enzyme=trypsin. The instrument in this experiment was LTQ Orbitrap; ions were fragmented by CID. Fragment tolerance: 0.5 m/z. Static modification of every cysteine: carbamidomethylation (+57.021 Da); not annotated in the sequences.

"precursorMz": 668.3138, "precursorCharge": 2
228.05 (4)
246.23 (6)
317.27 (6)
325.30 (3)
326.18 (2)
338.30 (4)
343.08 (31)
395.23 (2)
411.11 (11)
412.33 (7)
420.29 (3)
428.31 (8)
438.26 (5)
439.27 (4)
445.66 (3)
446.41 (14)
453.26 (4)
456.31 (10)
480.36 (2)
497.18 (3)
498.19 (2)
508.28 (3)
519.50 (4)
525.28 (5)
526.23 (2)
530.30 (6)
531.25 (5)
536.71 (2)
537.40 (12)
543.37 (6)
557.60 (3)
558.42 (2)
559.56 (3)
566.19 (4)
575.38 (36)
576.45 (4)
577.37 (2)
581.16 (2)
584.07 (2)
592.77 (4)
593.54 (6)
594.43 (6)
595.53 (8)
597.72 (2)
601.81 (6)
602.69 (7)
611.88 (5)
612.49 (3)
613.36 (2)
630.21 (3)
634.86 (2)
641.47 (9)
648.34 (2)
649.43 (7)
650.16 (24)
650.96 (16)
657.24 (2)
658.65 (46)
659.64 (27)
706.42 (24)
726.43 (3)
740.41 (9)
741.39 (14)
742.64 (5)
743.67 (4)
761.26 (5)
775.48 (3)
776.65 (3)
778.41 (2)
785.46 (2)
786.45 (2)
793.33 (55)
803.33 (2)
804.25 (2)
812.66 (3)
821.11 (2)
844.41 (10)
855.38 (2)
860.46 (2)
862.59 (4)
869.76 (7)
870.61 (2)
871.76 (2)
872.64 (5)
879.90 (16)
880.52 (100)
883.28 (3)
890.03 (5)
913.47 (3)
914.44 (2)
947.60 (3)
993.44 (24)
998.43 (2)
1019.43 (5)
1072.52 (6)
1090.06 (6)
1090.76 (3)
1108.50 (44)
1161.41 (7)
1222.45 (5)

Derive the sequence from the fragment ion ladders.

For precursor m/z 668.3138 and charge 2+: neutral mass 1334.613 Da.

Starting from water plus a proton (19.018), the y series reads from the C-terminus:
y2 246.23: +227.21 = a gap (could be A + R, or K/Q + V, or L/I + N, in either order)
y3 317.27: +71.04 = A
y4 446.41: +129.14 = E
y5 575.38: +128.97 = E
y6 706.42: +131.04 = M
y7 793.33: +86.91 = S
y8 880.52: +87.19 = S
y9 993.44: +112.92 = L/I
y10 1108.50: +115.06 = D
Remaining mass between the last y ion and MH+: 227.12 = a gap (could be A + R, or K/Q + V, or L/I + N, in either order)

b ladder, starting at 1.007 for a proton, read from the N-terminus:
b ion 343.08: +342.07 = a gap (could be R + W, in either order)
b ion 456.31: +113.23 = L/I
b ion 543.37: +87.06 = S
b ion 630.21: +86.84 = S
b ion 761.26: +131.05 = M
b ion 1019.43: +258.17 = a mass that would fit E + E
b ion 1161.41: +141.98 = a mass that would fit A + A
End of the b ladder to MH+ - H2O: 156.20 = R

Given the precursor mass, the b ion at 1161.41 and the y ion at 246.23 break bonds that are 71.01 apart: A

What the steps support is [gap 227.12]DLSSMEEAAR; they leave the rest open. L is written for L/I.

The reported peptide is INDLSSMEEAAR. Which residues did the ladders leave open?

- IN: calculated 227.127, observed 227.12
The whole peptide comes to 1334.614 Da, against 1334.613 measured.

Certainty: 99%
Matched peaks:
  246.23 y2
  317.27 y3
  325.30 b3-H2O
  343.08 b3
  428.31 a4 or y4-H2O
  438.26 b4-H2O
  446.41 y4
  456.31 b4
  525.28 b5-H2O
  543.37 b5
  575.38 y5
  576.45 y5 isotope
  630.21 b6
  706.42 y6
  761.26 b7
  775.48 y7-H2O
  793.33 y7
  880.52 y8
  993.44 y9
  1019.43 b9
  1072.52 b10-H2O
  1108.50 y10
  1161.41 b11